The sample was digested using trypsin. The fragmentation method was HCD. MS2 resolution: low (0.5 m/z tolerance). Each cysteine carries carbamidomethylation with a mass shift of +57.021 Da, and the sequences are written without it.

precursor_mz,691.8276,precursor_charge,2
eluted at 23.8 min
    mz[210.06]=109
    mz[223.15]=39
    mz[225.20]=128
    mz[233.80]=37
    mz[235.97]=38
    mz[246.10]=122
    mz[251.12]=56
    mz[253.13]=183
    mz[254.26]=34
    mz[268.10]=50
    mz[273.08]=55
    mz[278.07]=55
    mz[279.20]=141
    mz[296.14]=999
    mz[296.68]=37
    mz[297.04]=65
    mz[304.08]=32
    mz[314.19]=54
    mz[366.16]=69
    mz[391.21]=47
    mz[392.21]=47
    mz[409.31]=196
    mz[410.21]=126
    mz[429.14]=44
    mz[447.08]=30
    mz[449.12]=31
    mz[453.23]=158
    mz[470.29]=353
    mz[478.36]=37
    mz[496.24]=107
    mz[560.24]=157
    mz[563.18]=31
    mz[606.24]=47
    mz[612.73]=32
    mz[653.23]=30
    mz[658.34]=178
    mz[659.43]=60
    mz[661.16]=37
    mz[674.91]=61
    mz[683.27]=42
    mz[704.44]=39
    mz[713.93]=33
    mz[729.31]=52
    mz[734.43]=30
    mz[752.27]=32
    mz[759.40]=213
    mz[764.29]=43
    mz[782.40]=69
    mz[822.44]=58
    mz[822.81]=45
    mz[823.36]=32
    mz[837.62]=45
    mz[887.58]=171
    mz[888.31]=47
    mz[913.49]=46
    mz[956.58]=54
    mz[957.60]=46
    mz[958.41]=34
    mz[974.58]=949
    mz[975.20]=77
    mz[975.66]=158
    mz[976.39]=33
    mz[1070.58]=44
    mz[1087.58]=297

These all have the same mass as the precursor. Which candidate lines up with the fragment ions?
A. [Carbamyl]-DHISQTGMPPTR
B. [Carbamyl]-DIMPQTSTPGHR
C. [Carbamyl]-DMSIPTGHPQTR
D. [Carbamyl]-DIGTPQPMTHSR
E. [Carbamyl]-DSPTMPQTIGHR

Option A: [Carbamyl]-DHISQTGMPPTR. Totals of matched b and y ions: 13 for A, 2 for B, 2 for C, 3 for D and 3 for E.

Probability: 85%
Peaks accounted for: a2+ (268.10), b2-H2O+ (278.07), b2+ (296.14), b3-H2O+ (391.21), b3+ (409.31), y4-NH3+ (453.23), y4+ (470.29), b4-H2O+ (478.36), b4+ (496.24), b5-H2O+ (606.24), y6+ (658.34), y6+ iso1 (659.43), y7+ (759.40), b7-H2O+ (764.29), b7+ (782.40), y8+ (887.58), b8+ (913.49), y9-H2O+ (956.58), y9+ (974.58), y10-NH3+ (1070.58), y10+ (1087.58)